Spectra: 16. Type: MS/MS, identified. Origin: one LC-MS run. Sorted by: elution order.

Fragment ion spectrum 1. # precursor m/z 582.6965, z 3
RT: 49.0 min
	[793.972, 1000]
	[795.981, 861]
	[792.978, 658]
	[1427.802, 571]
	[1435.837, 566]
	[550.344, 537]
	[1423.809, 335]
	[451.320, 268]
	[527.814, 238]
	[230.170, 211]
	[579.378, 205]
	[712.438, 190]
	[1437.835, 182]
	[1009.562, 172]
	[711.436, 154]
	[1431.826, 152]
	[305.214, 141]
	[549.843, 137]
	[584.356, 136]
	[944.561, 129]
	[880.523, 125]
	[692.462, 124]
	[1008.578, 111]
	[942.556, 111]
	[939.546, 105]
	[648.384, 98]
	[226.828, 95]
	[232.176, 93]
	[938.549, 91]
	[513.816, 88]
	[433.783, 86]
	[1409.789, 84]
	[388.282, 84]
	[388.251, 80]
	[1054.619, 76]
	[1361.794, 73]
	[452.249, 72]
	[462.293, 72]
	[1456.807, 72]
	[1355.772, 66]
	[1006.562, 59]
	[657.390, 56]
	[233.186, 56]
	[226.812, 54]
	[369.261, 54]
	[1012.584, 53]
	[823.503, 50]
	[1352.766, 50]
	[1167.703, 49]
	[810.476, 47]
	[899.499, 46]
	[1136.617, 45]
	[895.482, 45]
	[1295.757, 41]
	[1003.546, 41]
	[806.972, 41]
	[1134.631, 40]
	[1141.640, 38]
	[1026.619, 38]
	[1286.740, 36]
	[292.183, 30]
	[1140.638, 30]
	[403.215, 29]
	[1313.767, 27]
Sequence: (tmtpro)-K(tmtpro)EGMIQK(tmtpro), probability 99%
Formula: C59[13C]21H139N13[15N]6O20S | Cleavages seen: 6 of 6 | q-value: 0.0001
Interpreted peaks:
451.320 → y1
527.814 → b4(2+)
579.378 → y2
1009.562 → y6
305.214 → cleaved tag
584.356 → b5(2+)
880.523 → y5
692.462 → y3
648.384 → b6(2+)
433.783 → b2(2+)
1054.619 → b4
462.293 → b3(2+)
369.261 → b1(2+)
823.503 → y4
1167.703 → b5
1295.757 → b6
1026.619 → a4

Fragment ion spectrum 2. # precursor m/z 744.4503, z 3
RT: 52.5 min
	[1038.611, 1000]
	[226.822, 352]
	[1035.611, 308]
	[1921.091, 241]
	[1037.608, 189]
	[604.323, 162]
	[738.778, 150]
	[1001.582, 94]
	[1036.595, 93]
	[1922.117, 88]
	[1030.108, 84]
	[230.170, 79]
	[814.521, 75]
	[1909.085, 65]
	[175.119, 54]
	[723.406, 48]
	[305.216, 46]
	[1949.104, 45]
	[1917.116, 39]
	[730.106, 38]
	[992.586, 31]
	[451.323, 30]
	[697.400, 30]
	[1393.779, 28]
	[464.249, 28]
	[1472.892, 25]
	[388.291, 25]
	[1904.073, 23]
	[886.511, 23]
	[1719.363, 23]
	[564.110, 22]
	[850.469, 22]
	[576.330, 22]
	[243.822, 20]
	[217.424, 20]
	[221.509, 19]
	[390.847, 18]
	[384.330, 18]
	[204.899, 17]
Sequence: (tmtpro)-TK(tmtpro)LEK(tmtpro)DVMAQR, probability 90%
Formula: C79[13C]21H174N20[15N]6O27S | Cleavages seen: 4 of 10 | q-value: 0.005
Interpreted peaks:
604.323 → y5
738.778 → precursor-NH3(3+)
814.521 → b6(2+)
175.119 → y1
305.216 → cleaved tag
697.400 → y9(2+)
1393.779 → y9
576.330 → y7(2+)

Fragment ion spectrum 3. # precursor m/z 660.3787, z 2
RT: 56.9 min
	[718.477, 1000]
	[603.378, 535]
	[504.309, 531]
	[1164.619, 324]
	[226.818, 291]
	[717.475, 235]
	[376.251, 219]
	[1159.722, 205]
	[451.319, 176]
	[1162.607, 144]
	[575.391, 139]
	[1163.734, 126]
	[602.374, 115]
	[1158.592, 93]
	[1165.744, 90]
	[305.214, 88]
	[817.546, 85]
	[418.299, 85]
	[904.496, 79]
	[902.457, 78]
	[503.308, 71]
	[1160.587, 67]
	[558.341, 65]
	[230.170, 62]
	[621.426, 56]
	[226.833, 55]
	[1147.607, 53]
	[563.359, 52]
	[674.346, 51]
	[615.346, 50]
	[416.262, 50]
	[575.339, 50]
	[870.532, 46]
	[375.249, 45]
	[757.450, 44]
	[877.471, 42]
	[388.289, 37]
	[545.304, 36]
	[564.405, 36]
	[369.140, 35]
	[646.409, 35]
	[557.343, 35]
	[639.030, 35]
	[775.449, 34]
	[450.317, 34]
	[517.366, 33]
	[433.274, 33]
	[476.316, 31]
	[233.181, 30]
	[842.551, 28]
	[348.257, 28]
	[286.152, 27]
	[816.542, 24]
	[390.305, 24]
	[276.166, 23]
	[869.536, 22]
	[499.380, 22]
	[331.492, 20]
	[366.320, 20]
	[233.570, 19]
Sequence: (tmtpro)-IVEEELQR, probability 90%
Formula: C51[13C]7H99N13[15N]2O19 | Cleavages seen: 5 of 7 | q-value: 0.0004
Interpreted peaks:
305.214 → cleaved tag
418.299 → b1
904.496 → b5
902.457 → y7
674.346 → y5
416.262 → y3
545.304 → y4
646.409 → b3
775.449 → b4
517.366 → b2
286.152 → y2-NH3
390.305 → a1
Looks chimeric with: (tmtpro)-AQVPGLK(tmtpro), charge 2, m/z 660.93; its peaks: y1 451.319, b2 504.309, y2 564.405, b3 603.378, y3 621.426, y4 718.477, b5 757.450, y5 817.546, b6 870.532

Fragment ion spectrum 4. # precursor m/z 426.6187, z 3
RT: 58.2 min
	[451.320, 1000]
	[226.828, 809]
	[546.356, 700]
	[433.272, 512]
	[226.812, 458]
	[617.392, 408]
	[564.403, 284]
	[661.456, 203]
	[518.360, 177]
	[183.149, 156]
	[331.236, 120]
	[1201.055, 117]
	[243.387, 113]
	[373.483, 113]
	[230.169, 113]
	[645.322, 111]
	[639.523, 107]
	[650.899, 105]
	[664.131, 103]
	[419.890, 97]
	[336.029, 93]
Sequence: (tmtpro)-AGIAPIK(tmtpro), probability 98%
Formula: C47[13C]14H106N10[15N]4O14 | Cleavages seen: 5 of 6 | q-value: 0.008
Interpreted peaks:
451.320 → y1
546.356 → b3
433.272 → b2
617.392 → b4
564.403 → y2
661.456 → y3
518.360 → a3
331.236 → y3(2+)

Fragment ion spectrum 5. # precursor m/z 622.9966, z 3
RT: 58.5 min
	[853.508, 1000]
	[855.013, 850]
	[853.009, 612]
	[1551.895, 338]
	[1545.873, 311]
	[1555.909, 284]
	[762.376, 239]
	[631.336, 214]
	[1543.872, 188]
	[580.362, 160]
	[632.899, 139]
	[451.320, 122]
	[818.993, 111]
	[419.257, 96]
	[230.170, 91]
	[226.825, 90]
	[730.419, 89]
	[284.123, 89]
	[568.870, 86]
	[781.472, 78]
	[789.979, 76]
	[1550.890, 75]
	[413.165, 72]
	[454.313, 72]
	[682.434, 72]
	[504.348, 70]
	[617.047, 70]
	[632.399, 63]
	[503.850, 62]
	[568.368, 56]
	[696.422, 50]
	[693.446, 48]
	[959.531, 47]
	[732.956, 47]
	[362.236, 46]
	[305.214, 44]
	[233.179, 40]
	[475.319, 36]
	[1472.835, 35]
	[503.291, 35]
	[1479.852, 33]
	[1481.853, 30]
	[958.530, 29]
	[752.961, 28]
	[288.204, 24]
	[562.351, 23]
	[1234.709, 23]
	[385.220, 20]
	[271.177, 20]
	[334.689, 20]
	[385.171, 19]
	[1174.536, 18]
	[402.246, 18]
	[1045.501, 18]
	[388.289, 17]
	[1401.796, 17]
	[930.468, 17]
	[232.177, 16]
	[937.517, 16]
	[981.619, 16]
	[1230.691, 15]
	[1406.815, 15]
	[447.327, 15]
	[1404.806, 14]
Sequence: (tmtpro)-NPDMPADELEK(tmtpro), probability 90%
Formula: C68[13C]14H133N15[15N]4O27S | Cleavages seen: 8 of 10 | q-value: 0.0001
Interpreted peaks:
762.376 → b4
631.336 → b3
580.362 → y2
451.320 → y1
419.257 → b1
693.446 → y3
305.214 → cleaved tag
562.351 → y2-H2O
1174.536 → b8
1045.501 → b7
930.468 → b6
937.517 → y5

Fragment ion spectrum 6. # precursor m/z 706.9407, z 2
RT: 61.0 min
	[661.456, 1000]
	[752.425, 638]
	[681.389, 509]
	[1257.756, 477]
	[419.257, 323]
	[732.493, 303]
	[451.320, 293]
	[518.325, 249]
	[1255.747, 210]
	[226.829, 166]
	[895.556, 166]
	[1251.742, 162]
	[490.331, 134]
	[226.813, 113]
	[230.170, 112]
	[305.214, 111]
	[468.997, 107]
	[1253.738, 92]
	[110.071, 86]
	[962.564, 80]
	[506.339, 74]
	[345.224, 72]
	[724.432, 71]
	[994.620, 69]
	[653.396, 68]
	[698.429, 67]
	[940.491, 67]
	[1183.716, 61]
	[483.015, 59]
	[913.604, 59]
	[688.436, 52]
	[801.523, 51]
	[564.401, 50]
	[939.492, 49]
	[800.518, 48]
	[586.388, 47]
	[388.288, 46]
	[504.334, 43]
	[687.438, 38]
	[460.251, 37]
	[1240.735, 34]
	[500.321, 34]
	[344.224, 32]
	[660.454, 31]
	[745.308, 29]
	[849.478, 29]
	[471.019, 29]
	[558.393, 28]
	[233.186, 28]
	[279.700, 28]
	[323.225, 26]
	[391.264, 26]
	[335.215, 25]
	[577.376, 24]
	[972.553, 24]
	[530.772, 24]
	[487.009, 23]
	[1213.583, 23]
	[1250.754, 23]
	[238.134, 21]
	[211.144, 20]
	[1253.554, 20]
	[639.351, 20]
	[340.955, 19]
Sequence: (tmtpro)-NVYAPLK(tmtpro), probability 99%
Formula: C54[13C]14H111N11[15N]4O16 | Cleavages seen: 6 of 6 | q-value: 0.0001
Interpreted peaks:
661.456 → y3
752.425 → b4
681.389 → b3
419.257 → b1
732.493 → y4
451.320 → y1
518.325 → b2
895.556 → y5
490.331 → a2
305.214 → cleaved tag
962.564 → b6
724.432 → a4
994.620 → y6
653.396 → a3
698.429 → precursor-NH3(2+)
564.401 → y2
849.478 → b5
391.264 → a1
211.144 → int PL

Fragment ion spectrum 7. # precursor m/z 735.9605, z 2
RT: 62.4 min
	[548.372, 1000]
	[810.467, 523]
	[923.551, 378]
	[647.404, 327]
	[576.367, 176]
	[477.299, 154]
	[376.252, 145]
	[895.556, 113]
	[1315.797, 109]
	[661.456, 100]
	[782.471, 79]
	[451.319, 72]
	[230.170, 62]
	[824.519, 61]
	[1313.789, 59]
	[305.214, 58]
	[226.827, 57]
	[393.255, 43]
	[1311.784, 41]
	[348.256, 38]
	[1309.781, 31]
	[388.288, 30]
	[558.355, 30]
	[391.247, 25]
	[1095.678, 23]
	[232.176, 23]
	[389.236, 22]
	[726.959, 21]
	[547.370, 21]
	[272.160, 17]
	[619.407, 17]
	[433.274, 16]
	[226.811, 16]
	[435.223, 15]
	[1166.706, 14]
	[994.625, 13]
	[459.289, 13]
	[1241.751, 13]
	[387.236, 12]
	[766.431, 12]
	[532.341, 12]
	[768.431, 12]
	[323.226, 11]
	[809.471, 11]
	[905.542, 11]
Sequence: (tmtpro)-ATVAYIPK(tmtpro), probability 99%
Formula: C57[13C]14H117N11[15N]4O17 | Cleavages seen: 7 of 7 | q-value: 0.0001
Interpreted peaks:
548.372 → y2
810.467 → b5
923.551 → b6
647.404 → b4
576.367 → b3
477.299 → b2
376.252 → b1
895.556 → y5
661.456 → y3
782.471 → a5
451.319 → y1
824.519 → y4
305.214 → cleaved tag
348.256 → a1
558.355 → b3-H2O
1095.678 → y7
726.959 → precursor-H2O(2+)
272.160 → int TVA
619.407 → a4
435.223 → int TVAY
994.625 → y6
459.289 → b2-H2O
905.542 → b6-H2O

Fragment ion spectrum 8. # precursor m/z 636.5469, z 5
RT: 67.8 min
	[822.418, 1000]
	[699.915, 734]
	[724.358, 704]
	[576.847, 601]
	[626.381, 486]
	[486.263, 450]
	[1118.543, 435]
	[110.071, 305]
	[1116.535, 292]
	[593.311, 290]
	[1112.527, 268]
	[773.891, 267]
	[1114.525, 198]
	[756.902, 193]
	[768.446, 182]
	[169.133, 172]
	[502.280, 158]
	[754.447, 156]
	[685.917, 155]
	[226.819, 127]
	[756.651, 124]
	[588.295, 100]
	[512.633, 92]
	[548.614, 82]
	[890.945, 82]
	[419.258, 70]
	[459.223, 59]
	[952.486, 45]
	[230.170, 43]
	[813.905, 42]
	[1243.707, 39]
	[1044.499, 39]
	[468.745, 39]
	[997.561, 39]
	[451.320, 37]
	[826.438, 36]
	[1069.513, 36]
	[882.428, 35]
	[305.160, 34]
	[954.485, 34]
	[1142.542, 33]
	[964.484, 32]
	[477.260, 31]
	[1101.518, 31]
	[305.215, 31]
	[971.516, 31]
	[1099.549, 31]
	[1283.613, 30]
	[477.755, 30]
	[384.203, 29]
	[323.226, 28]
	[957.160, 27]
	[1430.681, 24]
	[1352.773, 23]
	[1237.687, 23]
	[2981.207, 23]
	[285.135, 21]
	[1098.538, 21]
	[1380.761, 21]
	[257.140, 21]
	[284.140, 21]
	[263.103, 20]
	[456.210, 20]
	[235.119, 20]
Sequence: (tmtpro)-NVSK(tmtpro)DVFHPVFDVDQQGRPVMR, probability 90%
Formula: C129[13C]14H226N36[15N]4O39S | Cleavages seen: 10 of 21 | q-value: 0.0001
Interpreted peaks:
822.418 → y14(2+)
699.915 → b7(2+)
724.358 → y12(2+)
576.847 → b5(2+)
626.381 → b6(2+)
486.263 → y8(2+)
110.071 → imm(H)
593.311 → y10(2+)
773.891 → y13(2+)
768.446 → b8(2+)
502.280 → y4
512.633 → b8(3+)
548.614 → y14(3+)
890.945 → y15(2+)
419.258 → b1
459.223 → int PVFD
813.905 → y14-NH3(2+)
997.561 → b12(2+)
826.438 → y7-NH3
1069.513 → y9-NH3
882.428 → y15-NH3(2+)
954.485 → y8-NH3
964.484 → y16(2+)
305.215 → cleaved tag
971.516 → y8
1283.613 → y11-NH3
477.755 → y8-NH3(2+)
384.203 → int VFH
1430.681 → y12-NH3
285.135 → int FH
257.140 → int FH-CO
263.103 → int FD
235.119 → int HP

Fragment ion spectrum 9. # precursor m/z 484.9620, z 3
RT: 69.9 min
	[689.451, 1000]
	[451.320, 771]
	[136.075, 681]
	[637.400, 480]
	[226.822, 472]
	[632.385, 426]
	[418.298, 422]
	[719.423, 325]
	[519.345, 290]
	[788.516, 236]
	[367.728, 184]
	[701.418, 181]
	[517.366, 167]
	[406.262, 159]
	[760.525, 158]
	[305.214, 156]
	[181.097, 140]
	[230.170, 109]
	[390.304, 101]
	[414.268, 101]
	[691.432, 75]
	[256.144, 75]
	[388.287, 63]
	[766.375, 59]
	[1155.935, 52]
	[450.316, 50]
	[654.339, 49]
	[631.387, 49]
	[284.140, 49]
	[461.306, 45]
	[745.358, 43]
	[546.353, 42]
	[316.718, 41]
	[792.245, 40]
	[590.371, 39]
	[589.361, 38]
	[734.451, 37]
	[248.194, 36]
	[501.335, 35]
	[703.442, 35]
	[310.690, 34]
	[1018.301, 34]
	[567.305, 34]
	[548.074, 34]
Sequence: (tmtpro)-IVDSPWK(tmtpro), probability 99%
Formula: C56[13C]14H111N11[15N]4O17 | Cleavages seen: 5 of 6 | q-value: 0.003
Interpreted peaks:
451.320 → y1
637.400 → y2
418.298 → b1
719.423 → b4
367.728 → y3(2+)
701.418 → b4-H2O
517.366 → b2
305.214 → cleaved tag
390.304 → a1
691.432 → a4
256.144 → int PW-CO
284.140 → int PW
734.451 → y3
310.690 → y2-NH3(2+)

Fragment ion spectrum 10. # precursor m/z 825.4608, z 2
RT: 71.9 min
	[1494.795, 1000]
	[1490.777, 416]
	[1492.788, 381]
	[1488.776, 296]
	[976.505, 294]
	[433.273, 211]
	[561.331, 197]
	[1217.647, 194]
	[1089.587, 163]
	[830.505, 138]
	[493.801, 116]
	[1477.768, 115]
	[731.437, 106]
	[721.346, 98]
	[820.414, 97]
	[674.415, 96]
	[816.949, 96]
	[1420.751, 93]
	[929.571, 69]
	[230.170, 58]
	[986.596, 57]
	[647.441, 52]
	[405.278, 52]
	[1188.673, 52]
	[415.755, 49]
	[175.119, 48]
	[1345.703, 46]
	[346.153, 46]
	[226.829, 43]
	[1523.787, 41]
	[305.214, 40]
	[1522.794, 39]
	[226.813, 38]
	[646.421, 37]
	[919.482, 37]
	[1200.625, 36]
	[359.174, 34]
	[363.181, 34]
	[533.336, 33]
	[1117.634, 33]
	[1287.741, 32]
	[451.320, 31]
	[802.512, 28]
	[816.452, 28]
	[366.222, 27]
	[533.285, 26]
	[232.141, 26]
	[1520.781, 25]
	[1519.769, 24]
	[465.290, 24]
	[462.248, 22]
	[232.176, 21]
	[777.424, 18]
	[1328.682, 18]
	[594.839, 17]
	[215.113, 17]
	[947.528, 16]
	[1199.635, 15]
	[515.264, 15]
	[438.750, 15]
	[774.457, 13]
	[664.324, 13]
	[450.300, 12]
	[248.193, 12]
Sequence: (tmtpro)-QQIGVVGMAVMGR, probability 99%
Formula: C64[13C]7H125N19[15N]2O19S2 | Cleavages seen: 12 of 12 | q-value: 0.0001
Interpreted peaks:
976.505 → y10
433.273 → b1
561.331 → b2
1217.647 → y12
1089.587 → y11
830.505 → b5
731.437 → b4
721.346 → y7
820.414 → y8
674.415 → b3
816.949 → precursor-NH3(2+)
929.571 → b6
986.596 → b7
405.278 → a1
1188.673 → b9
175.119 → y1
346.153 → y3-NH3
305.214 → cleaved tag
646.421 → a3
919.482 → y9
1200.625 → y12-NH3
359.174 → int VGMA
363.181 → y3
533.336 → a2
1117.634 → b8
1287.741 → b10
802.512 → a5
816.452 → precursor-H2O(2+)
533.285 → y5
232.141 → y2
462.248 → y4
215.113 → y2-NH3
664.324 → y6

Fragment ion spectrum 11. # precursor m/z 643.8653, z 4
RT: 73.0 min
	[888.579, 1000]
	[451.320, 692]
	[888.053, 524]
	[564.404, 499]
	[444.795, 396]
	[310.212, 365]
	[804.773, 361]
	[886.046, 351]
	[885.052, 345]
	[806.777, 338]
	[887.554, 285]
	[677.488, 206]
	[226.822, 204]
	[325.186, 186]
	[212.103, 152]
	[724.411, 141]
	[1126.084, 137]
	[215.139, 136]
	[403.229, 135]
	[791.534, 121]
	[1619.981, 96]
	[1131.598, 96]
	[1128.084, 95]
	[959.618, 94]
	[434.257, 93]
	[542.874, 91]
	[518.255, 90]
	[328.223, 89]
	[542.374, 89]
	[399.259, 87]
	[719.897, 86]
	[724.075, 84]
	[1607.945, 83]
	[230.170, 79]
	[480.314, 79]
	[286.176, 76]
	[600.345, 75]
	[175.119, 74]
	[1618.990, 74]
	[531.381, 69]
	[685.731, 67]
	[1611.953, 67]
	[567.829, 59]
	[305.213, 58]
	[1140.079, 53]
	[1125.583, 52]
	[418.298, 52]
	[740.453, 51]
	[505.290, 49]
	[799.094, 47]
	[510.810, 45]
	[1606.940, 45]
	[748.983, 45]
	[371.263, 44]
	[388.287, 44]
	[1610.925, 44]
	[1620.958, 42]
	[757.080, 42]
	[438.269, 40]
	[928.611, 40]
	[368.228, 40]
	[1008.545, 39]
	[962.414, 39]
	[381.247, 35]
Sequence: (tmtpro)-ILGRFENPYLK(tmtpro)DDVER, probability 90%
Formula: C104[13C]14H188N26[15N]4O33 | Cleavages seen: 7 of 15 | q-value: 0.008
Interpreted peaks:
724.411 → b13(3+) isotope
403.229 → y3
518.255 → y4
719.897 → y9(2+)
724.075 → b13(3+)
175.119 → y1
531.381 → b2
685.731 → b12(3+)
567.829 → b7(2+)
305.213 → cleaved tag
418.298 → b1
510.810 → b6(2+)

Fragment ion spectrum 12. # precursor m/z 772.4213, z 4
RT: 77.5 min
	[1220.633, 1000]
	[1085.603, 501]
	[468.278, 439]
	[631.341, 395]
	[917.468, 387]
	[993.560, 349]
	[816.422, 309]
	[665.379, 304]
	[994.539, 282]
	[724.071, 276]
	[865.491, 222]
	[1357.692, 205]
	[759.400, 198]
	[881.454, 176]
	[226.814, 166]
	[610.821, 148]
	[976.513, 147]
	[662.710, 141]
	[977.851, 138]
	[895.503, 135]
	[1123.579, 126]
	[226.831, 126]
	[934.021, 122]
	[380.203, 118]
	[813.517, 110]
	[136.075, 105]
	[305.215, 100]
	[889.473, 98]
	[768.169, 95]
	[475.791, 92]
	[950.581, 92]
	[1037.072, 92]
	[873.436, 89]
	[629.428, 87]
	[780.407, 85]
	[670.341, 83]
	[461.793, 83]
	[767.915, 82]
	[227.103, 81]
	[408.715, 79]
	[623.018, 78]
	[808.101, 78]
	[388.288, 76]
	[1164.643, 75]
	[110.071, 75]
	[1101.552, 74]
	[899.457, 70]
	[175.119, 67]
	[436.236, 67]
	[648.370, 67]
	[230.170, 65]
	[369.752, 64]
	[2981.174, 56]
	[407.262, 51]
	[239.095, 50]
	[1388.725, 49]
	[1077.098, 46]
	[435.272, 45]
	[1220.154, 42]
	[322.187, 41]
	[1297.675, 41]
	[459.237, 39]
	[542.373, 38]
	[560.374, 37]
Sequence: (tmtpro)-YYQGTPSPVK(tmtpro)HPELTDMVIFR, probability 99%
Formula: C130[13C]14H222N30[15N]4O38S | Cleavages seen: 18 of 20 | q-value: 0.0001
Interpreted peaks:
1220.633 → y10
1085.603 → y16(2+)
468.278 → b1
631.341 → b2
917.468 → b5
993.560 → y14(2+)
816.422 → b4
665.379 → y5
994.539 → y8
724.071 → y16(3+)
865.491 → b10(2+)
1357.692 → y11
759.400 → b3
881.454 → y7
610.821 → y10(2+)
662.710 → y14(3+)
895.503 → y12(2+)
1123.579 → y9
934.021 → b11(2+)
813.517 → int PSPVK(tmtpro)
136.075 → imm(Y)
305.215 → cleaved tag
889.473 → a5
768.169 → precursor-NH3(4+)
1037.072 → y15(2+)
629.428 → int PVK(tmtpro)
780.407 → y6
670.341 → y11-H2O(2+)
767.915 → precursor-H2O(4+)
227.103 → int PE
623.018 → b11(3+)
808.101 → b16(3+)
1164.643 → y18(2+)
110.071 → imm(H)
1101.552 → b7
899.457 → b5-H2O
175.119 → y1
1077.098 → y16-NH3(2+)
435.272 → y3
1220.154 → y19-NH3(2+)
322.187 → y2
1297.675 → b9

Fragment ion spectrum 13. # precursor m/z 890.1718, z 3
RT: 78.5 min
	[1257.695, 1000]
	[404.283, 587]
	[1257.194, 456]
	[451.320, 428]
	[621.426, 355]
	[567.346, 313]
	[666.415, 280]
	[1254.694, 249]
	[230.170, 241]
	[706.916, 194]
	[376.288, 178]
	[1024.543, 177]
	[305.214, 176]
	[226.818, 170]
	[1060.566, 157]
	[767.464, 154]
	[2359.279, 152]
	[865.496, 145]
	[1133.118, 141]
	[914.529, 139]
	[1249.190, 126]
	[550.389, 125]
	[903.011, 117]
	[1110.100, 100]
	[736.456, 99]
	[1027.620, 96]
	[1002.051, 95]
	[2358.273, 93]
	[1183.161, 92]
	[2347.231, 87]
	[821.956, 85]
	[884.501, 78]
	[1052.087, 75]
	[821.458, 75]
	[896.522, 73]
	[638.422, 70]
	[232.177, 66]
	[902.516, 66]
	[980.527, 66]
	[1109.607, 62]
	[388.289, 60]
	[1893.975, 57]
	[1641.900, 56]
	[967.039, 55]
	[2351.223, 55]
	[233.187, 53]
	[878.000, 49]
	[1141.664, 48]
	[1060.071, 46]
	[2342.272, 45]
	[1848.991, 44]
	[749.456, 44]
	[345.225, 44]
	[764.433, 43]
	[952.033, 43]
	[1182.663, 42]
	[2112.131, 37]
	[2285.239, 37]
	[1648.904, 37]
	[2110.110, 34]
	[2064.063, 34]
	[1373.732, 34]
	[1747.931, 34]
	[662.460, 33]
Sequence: (tmtpro)-VYVTFLNDK(tmtpro)DEDAVK(tmtpro), probability 99%
Formula: C103[13C]21H197N21[15N]6O36 | Cleavages seen: 14 of 14 | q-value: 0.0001
Interpreted peaks:
404.283 → b1
451.320 → y1
621.426 → y3
567.346 → b2
666.415 → b3
706.916 → y7(2+)
376.288 → a1
1024.543 → b12(2+)
305.214 → cleaved tag
767.464 → b4
865.496 → y5
1133.118 → y14(2+)
914.529 → b5
550.389 → y2
903.011 → b10(2+) isotope
1110.100 → b14(2+) isotope
736.456 → y4
1027.620 → b6
1002.051 → y12(2+)
821.956 → y9(2+) isotope
884.501 → precursor-NH3(3+)
821.458 → y9(2+)
896.522 → b5-H2O
638.422 → a3
902.516 → b10(2+)
980.527 → y6
1109.607 → b14(2+)
1641.900 → y9
967.039 → b11(2+)
878.000 → y10(2+)
1141.664 → b7
1060.071 → b13(2+)
749.456 → b4-H2O
764.433 → y8(2+)

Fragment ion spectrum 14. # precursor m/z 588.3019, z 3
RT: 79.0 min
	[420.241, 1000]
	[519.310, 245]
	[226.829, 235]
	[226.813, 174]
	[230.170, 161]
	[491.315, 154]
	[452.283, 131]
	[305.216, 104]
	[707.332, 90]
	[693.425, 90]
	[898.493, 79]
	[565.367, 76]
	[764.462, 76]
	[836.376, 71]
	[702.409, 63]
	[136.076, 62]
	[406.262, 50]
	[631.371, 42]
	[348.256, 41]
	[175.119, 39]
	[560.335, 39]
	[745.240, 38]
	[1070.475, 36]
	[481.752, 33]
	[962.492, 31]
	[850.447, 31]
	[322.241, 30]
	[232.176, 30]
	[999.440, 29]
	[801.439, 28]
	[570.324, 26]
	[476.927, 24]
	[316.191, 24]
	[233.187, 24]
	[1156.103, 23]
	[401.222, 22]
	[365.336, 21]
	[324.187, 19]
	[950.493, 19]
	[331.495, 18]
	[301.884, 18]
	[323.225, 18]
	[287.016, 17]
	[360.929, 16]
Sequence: (tmtpro)-FLQAYEGNMMVR, probability 99%
Formula: C72[13C]7H124N18[15N]2O21S2 | Cleavages seen: 7 of 11 | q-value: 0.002
Interpreted peaks:
452.283 → b1
305.216 → cleaved tag
707.332 → y6
693.425 → b3
565.367 → b2
764.462 → b4
836.376 → y7
136.076 → imm(Y)
175.119 → y1
1070.475 → y9
999.440 → y8

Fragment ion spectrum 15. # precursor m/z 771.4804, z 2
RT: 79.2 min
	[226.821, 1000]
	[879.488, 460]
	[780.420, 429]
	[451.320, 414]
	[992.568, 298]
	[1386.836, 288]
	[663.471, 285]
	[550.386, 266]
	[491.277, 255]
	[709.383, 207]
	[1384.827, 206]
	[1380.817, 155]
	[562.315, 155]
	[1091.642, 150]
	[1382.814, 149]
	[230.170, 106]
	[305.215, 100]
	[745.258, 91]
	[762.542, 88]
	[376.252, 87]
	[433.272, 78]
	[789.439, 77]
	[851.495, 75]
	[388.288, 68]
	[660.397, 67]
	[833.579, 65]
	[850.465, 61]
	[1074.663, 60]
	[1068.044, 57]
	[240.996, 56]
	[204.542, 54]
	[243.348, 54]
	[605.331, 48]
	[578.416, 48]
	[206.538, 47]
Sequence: (tmtpro)-ADAFAVIVK(tmtpro), probability 99%
Formula: C60[13C]14H122N12[15N]4O18 | Cleavages seen: 8 of 8 | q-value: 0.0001
Interpreted peaks:
879.488 → b6
780.420 → b5
451.320 → y1
992.568 → b7
663.471 → y3
550.386 → y2
491.277 → b2
709.383 → b4
562.315 → b3
1091.642 → b8
305.215 → cleaved tag
762.542 → y4
376.252 → b1
851.495 → a6
833.579 → y5

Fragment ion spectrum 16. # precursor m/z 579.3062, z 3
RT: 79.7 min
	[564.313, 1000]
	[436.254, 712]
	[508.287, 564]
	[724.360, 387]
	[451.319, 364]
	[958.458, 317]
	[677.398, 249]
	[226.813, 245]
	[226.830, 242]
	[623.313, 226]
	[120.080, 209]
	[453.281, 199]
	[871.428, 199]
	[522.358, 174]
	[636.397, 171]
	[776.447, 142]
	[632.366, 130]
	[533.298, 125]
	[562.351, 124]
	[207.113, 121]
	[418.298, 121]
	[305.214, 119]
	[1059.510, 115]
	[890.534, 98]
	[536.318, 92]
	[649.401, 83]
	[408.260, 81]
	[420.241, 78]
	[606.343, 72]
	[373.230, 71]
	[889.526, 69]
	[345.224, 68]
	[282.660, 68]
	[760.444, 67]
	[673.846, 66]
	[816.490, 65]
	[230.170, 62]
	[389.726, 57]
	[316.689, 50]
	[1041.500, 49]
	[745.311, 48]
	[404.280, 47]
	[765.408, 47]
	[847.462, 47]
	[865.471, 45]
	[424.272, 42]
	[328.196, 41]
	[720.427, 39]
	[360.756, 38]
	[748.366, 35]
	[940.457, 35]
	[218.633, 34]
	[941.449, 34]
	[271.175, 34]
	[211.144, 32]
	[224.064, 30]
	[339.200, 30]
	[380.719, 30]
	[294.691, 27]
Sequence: (tmtpro)-MQLTSFTDYGLR, probability 99%
Formula: C71[13C]7H123N17[15N]2O23S | Cleavages seen: 9 of 11 | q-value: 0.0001
Interpreted peaks:
564.313 → b2
436.254 → b1
508.287 → y4
724.360 → y6
958.458 → y8
677.398 → b3
623.313 → y5
120.080 → imm(F)
871.428 → y7
305.214 → cleaved tag
1059.510 → y9
536.318 → a2
649.401 → a3
408.260 → a1
345.224 → y3
1041.500 → y9-H2O
847.462 → b5-H2O
865.471 → b5
328.196 → y3-NH3
940.457 → y8-H2O
271.175 → y2-NH3

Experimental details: Protease used: trypsin. The instrument used was Orbitrap Fusion Lumos.